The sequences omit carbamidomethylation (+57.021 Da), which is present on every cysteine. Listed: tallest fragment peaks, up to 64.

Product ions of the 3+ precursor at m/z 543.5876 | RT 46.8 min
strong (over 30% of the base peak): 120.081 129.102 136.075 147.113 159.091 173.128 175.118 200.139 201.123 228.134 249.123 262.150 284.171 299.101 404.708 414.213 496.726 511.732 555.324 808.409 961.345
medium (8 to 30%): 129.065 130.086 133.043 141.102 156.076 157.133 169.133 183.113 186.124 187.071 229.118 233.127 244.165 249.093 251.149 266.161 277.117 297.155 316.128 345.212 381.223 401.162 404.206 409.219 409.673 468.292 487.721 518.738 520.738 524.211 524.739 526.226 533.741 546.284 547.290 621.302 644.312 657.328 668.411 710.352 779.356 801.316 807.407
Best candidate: AGEEHYNCISALHK (99%)
Mods: only the fixed ones; Calculated monoisotopic mass: 1627.7413 Da; Precursor mass error: -0.2 ppm; Backbone bonds with an ion: 9 of 13; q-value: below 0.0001; Protein match: ATPase WRNIP1 (Wrnip1, Q91XU0); Protein positions: 490-503; Taxon: Mus musculus
Assigned peaks:
129.065 b(2)
129.102 y(1)-H2O
130.086 y(1)-NH3
133.043 imm. C(cam)
136.075 imm. Y
147.113 y(1)
266.161 y(2)-H2O
284.171 y(2)
401.162 b(7)++
409.219 SALH internal
468.292 y(4)
524.211 b(5)
555.324 y(5)
668.411 y(6)
779.356 y(13)++
801.316 b(7)
961.345 b(8)

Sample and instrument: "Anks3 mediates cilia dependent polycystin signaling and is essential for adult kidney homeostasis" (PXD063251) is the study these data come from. Organism: Mus musculus. Experimental condition: strain: Pkd1 flox/flox; Pax8rtTA; TetOCre; material: primary kidney cell culture; extract: anti-Anks3 immunoprecipitate, 75 kDa gel band. Protein cleavage by trypsin. Acquisition was done on Q Exactive Plus.